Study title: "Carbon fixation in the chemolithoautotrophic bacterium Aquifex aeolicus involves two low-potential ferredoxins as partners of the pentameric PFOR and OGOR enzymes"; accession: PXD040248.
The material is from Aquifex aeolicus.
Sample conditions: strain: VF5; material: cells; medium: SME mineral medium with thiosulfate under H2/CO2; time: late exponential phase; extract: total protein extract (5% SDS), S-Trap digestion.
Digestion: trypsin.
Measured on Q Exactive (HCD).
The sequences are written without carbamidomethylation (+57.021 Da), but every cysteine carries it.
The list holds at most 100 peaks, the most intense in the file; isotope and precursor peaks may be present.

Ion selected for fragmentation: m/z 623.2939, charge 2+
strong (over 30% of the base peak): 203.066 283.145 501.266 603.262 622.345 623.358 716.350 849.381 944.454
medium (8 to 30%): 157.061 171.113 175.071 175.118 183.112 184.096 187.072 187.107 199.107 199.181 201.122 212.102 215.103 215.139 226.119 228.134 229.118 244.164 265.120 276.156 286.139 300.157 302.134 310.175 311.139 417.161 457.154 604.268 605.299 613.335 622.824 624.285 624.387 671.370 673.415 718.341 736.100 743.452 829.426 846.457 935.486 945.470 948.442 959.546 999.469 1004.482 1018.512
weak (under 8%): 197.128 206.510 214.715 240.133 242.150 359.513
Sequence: SDVDIIPDEDK
How sure: very high
Other contenders: none close
Chemical formula: C52H84N12O23
Monoisotopic mass: 1244.5772 Da
Intensity explained: 26%
Bond coverage: 5 of 10
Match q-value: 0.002
Species: Aquifex aeolicus
Observed mass: 1244.573 Da
Fragment matches:
- y5+, 603.262
- y6+, 716.350
- y8+, 944.454
- b2+, 203.066
- y5+ 13C, 604.268
- b4+, 417.161
- b3+, 302.134
- y7+, 829.426
- internal PDED, 457.154
- a2+, 175.071